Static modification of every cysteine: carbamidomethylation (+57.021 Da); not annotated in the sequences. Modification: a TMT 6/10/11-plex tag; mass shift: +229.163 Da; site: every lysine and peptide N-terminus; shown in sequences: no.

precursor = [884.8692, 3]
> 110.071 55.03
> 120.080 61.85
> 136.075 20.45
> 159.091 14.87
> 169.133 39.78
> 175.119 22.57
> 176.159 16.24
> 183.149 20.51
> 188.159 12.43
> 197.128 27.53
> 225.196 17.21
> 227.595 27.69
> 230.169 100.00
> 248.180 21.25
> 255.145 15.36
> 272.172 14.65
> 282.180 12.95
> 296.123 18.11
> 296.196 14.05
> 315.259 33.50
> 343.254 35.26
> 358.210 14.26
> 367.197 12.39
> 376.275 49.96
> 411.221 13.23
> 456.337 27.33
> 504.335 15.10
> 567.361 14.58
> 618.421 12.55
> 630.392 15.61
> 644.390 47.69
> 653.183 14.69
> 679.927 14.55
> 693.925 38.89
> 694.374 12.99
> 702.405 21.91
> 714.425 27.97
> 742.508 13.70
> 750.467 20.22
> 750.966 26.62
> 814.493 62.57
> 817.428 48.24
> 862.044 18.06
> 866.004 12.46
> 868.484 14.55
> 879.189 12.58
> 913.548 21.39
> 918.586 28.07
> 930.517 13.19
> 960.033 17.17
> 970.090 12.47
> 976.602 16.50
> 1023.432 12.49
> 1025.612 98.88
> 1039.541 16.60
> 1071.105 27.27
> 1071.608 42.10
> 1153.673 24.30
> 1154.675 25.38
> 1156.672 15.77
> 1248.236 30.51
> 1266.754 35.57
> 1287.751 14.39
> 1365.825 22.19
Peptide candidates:
  LLMDDLKVLQPTIFPVVPR [very strong]
Modified residues: only the fixed ones
Molecular formula: C119[13C]8H212N26[15N]2O30S
Precursor error: +0.1 ppm
Share of listed intensity explained: 62%
Bond coverage: 14 of 18
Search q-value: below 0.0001
Protein match: Long-chain-fatty-acid--CoA ligase 1 (Acsl1, P41216)
Explained peaks: 120.080 -> immonium F, 169.133 -> int(PV-CO), 175.119 -> y1, 197.128 -> int(PV), 230.169 -> whole tag, 255.145 -> y2-NH3, 272.172 -> y2, 296.196 -> int(PVV), 315.259 -> a1, 343.254 -> b1, 358.210 -> int(IFP), 456.337 -> b2, 567.361 -> y5, 644.390 -> b7++, 693.925 -> b8++, 702.405 -> b4, 714.425 -> y6, 750.467 -> b9++, 750.966 -> b9++ iso1, 814.493 -> b10++, 817.428 -> b5, 862.044 -> y13++, 879.189 -> p-NH3+++, 913.548 -> b12++, 918.586 -> y14++, 930.517 -> b6, 970.090 -> b13++, 1025.612 -> y9, 1153.673 -> y10, 1154.675 -> y10 iso1, 1266.754 -> y11, 1365.825 -> y12

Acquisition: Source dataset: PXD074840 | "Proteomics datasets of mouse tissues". The sample is from Mus musculus. The sample: strain: C57BL/6N; sex: male and female mixed in TMT set. Digestion was done with trypsin. The measurements used Orbitrap Exploris 240 as the mass spectrometer and HCD for fragmentation.